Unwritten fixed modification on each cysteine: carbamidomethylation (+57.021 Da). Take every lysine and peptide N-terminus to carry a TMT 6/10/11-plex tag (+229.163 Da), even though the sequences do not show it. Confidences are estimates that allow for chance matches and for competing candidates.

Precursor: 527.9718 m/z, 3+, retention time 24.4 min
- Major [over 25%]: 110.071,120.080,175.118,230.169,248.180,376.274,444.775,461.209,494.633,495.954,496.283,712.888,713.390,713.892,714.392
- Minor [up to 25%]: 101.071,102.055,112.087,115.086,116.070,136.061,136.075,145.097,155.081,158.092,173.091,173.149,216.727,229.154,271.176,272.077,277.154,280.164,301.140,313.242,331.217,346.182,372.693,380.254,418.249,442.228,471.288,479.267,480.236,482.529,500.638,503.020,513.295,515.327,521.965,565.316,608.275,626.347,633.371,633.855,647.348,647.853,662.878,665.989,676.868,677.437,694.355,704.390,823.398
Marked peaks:
y1	175.12
y4^2+	380.25
y5^2+	444.78
y8^2+	626.35
b1	331.22
b2	418.25
b3	565.32
b4	694.36
b5	823.40
b7^2+	647.85
b8^2+	704.39
y1-17	158.09
y2-17	271.18
precursor-18^3+	521.97
imm. E	102.06
imm. R-17	112.09
imm. F	120.08
cleaved tag	230.17
Possible peptides:
- TSFEENKLR, 99%
PTMs: only the fixed ones
Calculated monoisotopic mass: 1580.8928 Da
Protein match: Nuclear pore complex protein Nup98-Nup96 (nup98, E7F981)
Observed mass: 1580.894 Da

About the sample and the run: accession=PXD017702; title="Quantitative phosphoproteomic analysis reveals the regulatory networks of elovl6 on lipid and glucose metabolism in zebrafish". The sample analysed here came from Danio rerio. The study asks how loss of the fatty acid elongase elovl6 rewires lipid and glucose metabolism in zebrafish liver. Livers of wild-type and elovl6 knockout fish (three fish pooled per sample, three samples per genotype) were analysed by transcriptomics, TMT proteomics and TMT phosphoproteomics. These runs are high-pH fractions of one TMT-labelled, phosphopeptide-enriched pool holding both genotypes. Sample details: material: liver; extract: IMAC phosphopeptide enrichment; tmt mix: wild type and elovl6 knockout livers. Protein digestion was performed with trypsin. Instrument used: Q Exactive Plus. Fragmentation used: HCD.